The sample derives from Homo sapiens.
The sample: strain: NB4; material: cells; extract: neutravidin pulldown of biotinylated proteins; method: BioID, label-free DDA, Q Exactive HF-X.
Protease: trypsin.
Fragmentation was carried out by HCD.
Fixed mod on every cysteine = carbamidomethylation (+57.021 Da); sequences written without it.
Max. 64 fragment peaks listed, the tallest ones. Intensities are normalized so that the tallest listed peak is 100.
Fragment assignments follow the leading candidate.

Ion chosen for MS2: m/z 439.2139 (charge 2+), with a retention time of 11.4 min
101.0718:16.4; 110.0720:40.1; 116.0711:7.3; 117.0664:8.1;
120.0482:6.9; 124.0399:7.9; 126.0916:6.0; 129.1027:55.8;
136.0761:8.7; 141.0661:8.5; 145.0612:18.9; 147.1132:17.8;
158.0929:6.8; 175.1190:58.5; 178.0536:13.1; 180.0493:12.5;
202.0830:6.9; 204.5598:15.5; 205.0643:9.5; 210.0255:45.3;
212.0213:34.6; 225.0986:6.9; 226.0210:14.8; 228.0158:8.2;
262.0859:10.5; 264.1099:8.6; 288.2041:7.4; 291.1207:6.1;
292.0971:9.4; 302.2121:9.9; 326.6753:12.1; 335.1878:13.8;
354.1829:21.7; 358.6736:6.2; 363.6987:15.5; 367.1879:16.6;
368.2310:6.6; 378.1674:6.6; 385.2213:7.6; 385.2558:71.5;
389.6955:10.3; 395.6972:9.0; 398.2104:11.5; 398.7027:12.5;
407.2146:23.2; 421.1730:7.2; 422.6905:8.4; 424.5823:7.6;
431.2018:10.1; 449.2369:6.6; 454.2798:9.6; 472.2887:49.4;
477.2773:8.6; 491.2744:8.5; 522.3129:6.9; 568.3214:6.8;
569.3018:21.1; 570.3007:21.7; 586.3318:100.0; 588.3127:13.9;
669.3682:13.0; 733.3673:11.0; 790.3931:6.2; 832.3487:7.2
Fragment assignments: [(175.1190, "y1 +R"), (288.2041, "y2 +L"), (385.2558, "y3 +P"), (472.2887, "y4 +S"), (586.3318, "y5 +N"), (733.3673, "y6 +M[Oxidation]"), (367.1879, "y6++"), (790.3931, "y7 +G"), (395.6972, "y7++"), (145.0612, "b2 +SG"), (292.0971, "b3 +M[Oxidation]"), (158.0929, "y1-NH3"), (368.2310, "y3-NH3"), (454.2798, "y4-H2O"), (568.3214, "y5-H2O"), (569.3018, "y5-NH3"), (669.3682, "y6-CH4SO"), (335.1878, "y6-CH4SO++"), (358.6736, "y6-NH3++"), (363.6987, "y7-CH4SO++"), (117.0664, "a2"), (407.2146, "precursor-CH4SO++"), (202.0830, "internal NS"), (205.0643, "internal GM[Oxidation]"), (262.0859, "internal M[Oxidation]N")]
Leading candidate: SGM[Oxidation]NSPLR (99%)
Chemical formula: C34H60N12O13S | Monoisotopic mass: 876.4124 Da | Precursor error: +1.0 ppm | Share of listed intensity explained: 49% | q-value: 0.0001 | Protein match: Zinc finger protein 148 (ZNF148, Q9UQR1) | Species: Homo sapiens | Residues whose order the peaks leave open: none